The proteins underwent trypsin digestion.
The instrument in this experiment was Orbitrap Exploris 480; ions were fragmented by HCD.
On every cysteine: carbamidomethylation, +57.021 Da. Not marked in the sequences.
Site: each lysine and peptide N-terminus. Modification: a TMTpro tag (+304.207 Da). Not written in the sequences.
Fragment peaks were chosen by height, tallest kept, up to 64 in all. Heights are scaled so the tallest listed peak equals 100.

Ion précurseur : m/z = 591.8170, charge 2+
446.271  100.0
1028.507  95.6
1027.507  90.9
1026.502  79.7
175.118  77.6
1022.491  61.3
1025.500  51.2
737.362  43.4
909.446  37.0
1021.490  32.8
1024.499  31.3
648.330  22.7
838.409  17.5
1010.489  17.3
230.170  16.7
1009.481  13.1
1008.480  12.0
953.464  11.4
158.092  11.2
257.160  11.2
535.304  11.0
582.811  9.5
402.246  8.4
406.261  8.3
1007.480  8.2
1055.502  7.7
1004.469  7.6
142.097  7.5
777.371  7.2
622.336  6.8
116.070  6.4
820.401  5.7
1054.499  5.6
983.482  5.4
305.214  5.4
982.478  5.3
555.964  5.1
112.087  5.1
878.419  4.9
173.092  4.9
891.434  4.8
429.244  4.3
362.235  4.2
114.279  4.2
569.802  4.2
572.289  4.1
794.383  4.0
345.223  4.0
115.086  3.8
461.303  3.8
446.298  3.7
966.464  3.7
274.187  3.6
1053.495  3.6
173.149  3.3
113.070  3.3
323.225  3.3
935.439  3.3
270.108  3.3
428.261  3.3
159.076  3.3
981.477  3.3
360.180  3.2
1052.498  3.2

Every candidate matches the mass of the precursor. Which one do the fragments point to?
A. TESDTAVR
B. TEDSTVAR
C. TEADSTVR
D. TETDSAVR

(A)

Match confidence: 99%
Peak identities: imm R-NH3 (112.087), y1-NH3 (158.092), y1 (175.118), y2-NH3 (257.160), y2 (274.187), cleaved tag (305.214), y3 (345.223), b1 (406.261), y4-H2O (428.261), y4-NH3 (429.244), y4 (446.271), b2 (535.304), precursor-H2O(2+) (582.811), b3 (622.336), y6 (648.330), b4 (737.362), y7 (777.371), b5-H2O (820.401), b5 (838.409), b6-H2O (891.434), b6 (909.446)